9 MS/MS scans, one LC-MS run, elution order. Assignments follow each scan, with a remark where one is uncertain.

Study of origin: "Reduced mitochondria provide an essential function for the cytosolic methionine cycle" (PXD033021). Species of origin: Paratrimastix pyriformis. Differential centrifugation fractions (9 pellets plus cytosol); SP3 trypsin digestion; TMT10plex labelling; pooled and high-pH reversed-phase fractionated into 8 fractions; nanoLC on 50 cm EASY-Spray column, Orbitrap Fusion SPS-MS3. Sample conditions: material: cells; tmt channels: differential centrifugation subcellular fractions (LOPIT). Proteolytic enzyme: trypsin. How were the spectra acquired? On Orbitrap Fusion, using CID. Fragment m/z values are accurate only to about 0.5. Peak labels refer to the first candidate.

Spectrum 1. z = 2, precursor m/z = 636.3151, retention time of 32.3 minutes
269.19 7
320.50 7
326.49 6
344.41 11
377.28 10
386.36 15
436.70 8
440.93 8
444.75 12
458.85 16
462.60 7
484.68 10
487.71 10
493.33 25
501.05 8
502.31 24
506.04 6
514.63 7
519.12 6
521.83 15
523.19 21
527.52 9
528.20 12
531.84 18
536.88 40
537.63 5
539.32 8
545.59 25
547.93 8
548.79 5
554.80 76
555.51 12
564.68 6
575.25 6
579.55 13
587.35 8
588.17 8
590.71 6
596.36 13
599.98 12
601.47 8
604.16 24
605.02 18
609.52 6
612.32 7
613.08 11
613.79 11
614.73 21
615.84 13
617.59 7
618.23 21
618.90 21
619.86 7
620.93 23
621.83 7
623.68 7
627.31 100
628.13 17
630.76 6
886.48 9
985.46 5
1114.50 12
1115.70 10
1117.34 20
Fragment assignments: no assignments
Candidate: unidentified
Precursor neutral mass: 1270.616 Da

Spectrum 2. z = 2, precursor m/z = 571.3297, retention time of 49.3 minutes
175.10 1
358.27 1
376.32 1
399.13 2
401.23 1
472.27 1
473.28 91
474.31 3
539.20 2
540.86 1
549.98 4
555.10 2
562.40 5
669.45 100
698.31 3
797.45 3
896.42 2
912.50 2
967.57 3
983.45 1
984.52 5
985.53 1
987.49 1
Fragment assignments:
ion	m/z
y1 +R	175.10
y6	669.45
b2 +[TMT6plex]-GA	358.27
b3 +D	473.28
b5 +PQ	698.31
b6 +V	797.45
b8 +VA	967.57
parent-H2O++	562.40
b3 iso1	474.31
Candidate: [TMT6plex]-GADPQVVAR (prob. 0.95)
Molecular formula: C46[13C]4H85N14[15N]O15
Backbone bonds with an ion: 5 of 8
Precursor neutral mass: 1140.645 Da

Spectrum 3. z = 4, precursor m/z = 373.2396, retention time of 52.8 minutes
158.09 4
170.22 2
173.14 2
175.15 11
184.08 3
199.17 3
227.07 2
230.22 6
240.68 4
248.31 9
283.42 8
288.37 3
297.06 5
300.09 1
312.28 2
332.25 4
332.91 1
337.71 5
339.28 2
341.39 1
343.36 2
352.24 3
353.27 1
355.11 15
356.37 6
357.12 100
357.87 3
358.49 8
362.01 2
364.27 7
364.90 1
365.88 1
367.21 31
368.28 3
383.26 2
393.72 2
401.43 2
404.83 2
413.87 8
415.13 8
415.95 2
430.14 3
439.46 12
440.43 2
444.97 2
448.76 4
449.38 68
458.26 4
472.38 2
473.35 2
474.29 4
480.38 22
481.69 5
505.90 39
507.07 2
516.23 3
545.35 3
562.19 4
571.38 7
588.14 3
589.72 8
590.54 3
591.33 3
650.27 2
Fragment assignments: no assignments
Candidate: no peptide assigned
Precursor neutral mass: 1488.929 Da

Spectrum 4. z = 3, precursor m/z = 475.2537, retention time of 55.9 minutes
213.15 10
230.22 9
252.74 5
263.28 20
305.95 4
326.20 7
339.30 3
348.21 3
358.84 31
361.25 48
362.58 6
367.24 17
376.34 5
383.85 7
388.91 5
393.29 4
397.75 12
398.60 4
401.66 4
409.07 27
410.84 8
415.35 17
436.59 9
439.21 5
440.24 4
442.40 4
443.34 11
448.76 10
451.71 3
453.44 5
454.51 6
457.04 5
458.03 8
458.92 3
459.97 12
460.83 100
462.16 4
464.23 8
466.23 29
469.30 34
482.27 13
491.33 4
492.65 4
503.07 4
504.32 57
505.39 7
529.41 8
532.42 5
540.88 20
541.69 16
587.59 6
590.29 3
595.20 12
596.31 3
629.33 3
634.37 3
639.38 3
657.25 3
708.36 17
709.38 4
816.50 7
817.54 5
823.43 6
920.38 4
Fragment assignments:
ion	m/z
y3 +FC[Carbamidomethyl]R	482.27
y4 +I	595.20
y5 +L	708.36
y6 +D	823.43
y7 +P	920.38
y7++	460.83
y8++ +H	529.41
b1 +[TMT6plex]-H	367.24
b2 +H	504.32
b4++ +PD	358.84
b5++ +L	415.35
y3-H2O	464.23
a1	339.30
parent-H2O+++	469.30
b2 iso1	505.39
y4 iso1	596.31
y5 iso1	709.38
Candidate: [TMT6plex]-HHPDLIFC[Carbamidomethyl]R (prob. 0.85)
Molecular formula: C61[13C]4H99N18[15N]O15S
Backbone bonds with an ion: 6 of 8
Precursor neutral mass: 1422.739 Da

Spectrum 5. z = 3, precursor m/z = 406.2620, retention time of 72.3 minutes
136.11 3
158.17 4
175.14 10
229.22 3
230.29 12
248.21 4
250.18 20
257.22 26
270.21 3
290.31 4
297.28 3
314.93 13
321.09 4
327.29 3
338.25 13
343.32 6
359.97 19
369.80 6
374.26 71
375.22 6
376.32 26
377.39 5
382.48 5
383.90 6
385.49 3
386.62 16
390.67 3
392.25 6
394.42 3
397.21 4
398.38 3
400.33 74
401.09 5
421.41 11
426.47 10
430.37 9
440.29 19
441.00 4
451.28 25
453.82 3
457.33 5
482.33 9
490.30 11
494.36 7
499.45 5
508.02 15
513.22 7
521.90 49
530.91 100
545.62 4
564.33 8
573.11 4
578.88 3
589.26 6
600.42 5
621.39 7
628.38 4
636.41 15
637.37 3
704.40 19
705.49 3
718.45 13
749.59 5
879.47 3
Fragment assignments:
ion	m/z
y1 +R	175.14
y2 +Y	338.25
y3 +L	451.28
y4 +L	564.33
y5 +G	621.39
y6 +P	718.45
y6++	359.97
b1 +[TMT6plex]-L	343.32
b2 +R	499.45
b2++	250.18
b4++ +PG	327.29
b5++ +L	383.90
b6++ +L	440.29
b7++ +Y	521.90
b2-NH3	482.33
b4-NH3	636.41
parent-H2O+++	400.33
Imm-Y	136.11
b4-NH3 iso1	637.37
Candidate: [TMT6plex]-LRPGLLYR (prob. 0.95)
Molecular formula: C54[13C]4H98N15[15N]O12
Backbone bonds with an ion: 7 of 7
Precursor neutral mass: 1215.764 Da

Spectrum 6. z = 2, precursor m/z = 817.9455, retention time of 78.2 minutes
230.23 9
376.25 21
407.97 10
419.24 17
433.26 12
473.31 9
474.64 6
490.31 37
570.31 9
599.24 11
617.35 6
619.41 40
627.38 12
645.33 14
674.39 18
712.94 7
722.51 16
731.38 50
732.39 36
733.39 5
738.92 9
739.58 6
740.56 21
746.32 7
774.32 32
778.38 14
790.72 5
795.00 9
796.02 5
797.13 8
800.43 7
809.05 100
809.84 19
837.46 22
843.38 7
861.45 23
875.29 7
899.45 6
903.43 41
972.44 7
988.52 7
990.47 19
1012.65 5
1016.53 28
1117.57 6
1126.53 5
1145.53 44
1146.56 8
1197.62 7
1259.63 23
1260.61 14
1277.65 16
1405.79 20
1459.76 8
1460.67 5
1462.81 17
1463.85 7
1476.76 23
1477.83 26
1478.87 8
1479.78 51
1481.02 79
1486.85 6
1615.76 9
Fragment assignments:
ion	m/z
y1 +K[TMT6plex]	376.25
y2 +N	490.31
y3 +E	619.41
y4 +I	732.39
y5 +E	861.45
y6 +E	990.47
y7++ +K[TMT6plex]	674.39
y8++ +N	731.38
b3 +[Acetyl]-MNK[TMT6plex]	645.33
b4 +E	774.32
b5 +E	903.43
b6 +I	1016.53
b7 +E	1145.53
b8 +N	1259.63
y2-NH3	473.31
y5-H2O	843.38
y6-H2O	972.44
y8-H2O++	722.51
b3-H2O	627.38
a3	617.35
a4	746.32
a6	988.52
a7	1117.57
parent-H2O++	809.05
y4 iso1	733.39
b7 iso1	1146.56
b8 iso1	1260.61
Candidate: [Acetyl]-MNK[TMT6plex]EEIENK[TMT6plex] (prob. 0.99)
Molecular formula: C64[13C]8H121N15[15N]2O23S
Backbone bonds with an ion: 8 of 8
Precursor neutral mass: 1633.876 Da

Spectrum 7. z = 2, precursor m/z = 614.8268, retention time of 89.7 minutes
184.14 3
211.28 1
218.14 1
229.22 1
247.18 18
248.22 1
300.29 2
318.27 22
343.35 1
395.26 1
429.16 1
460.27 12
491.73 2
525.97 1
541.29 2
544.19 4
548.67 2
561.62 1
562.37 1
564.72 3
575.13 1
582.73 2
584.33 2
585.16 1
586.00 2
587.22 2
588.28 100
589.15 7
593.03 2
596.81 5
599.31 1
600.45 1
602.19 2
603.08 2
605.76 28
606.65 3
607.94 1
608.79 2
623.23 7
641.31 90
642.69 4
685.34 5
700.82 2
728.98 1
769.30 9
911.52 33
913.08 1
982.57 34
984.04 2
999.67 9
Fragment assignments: no assignments
Candidate: unassigned
Precursor neutral mass: 1227.639 Da

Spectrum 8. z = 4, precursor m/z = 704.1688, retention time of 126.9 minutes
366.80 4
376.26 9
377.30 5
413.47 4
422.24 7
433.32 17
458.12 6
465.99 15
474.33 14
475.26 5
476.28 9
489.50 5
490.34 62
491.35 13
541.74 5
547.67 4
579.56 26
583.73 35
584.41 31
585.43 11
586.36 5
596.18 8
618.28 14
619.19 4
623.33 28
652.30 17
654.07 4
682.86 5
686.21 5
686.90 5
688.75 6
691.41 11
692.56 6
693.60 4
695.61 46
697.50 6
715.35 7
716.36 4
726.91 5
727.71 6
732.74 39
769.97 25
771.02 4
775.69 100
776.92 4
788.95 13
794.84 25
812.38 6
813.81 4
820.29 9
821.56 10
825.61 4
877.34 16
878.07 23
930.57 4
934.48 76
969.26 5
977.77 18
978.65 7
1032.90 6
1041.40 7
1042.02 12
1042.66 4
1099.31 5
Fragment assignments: no assignments
Candidate: no reliable match
Precursor neutral mass: 2812.646 Da

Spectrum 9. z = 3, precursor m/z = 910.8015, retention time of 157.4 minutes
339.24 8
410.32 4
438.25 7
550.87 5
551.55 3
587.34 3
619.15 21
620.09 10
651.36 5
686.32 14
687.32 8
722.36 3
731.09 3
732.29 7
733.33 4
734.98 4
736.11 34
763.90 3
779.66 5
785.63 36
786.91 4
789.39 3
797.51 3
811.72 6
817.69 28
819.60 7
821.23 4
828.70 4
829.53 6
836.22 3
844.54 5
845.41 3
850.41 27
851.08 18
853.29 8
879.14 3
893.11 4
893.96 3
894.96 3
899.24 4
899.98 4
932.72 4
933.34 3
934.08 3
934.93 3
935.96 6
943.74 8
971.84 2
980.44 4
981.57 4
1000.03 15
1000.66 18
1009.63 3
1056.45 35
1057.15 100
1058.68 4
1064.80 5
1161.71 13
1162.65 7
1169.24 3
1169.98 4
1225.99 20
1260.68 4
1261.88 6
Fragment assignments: no assignments
Candidate: no confident match
Precursor neutral mass: 2729.383 Da